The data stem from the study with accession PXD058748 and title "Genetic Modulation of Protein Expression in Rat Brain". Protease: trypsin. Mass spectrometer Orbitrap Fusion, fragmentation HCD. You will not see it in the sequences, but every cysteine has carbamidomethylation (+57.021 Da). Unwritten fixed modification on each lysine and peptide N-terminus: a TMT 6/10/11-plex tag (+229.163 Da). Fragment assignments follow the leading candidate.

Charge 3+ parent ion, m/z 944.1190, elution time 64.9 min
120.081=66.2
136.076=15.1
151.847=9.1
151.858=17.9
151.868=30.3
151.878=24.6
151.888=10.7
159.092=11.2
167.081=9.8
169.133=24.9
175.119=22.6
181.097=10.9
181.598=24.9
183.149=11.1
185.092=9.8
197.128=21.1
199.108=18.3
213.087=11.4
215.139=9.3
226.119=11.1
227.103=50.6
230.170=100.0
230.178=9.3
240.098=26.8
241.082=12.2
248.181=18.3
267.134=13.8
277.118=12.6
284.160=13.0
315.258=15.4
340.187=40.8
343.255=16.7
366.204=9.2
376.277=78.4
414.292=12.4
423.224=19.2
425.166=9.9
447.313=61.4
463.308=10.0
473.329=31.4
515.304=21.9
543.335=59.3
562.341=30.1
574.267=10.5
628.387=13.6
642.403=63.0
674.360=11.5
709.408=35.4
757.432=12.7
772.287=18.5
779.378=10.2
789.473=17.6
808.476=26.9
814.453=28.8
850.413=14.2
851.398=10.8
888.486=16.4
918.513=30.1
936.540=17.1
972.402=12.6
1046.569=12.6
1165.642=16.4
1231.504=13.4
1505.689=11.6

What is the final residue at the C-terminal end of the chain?
Arginine, symbol R.

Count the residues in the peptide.
It contains 22 residues.

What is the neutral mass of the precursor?
2829.335 Da; that is (m/z − 1.00728) times 3.

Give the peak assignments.
m/z 175.119: y1 +R
m/z 772.287: y6
m/z 972.402: y8 +SL
m/z 1231.504: y10 +MQ
m/z 343.255: b1 +L
m/z 414.292: b2 +A
m/z 543.335: b3 +E
m/z 642.403: b4 +V
m/z 789.473: b5 +F
m/z 918.513: b6 +E
m/z 1046.569: b7 +Q
m/z 315.258: a1
m/z 120.081: imm F
m/z 136.076: imm Y
m/z 230.170: whole tag

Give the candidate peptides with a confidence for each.
LAEVFEQEIDPVMQSLGYCCGR, confident, 99%

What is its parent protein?
Histone lysine acetyltransferase CREBBP (Crebbp, Q6JHU9), residues 1182 to 1203 (other genes whose proteins hold it: 1).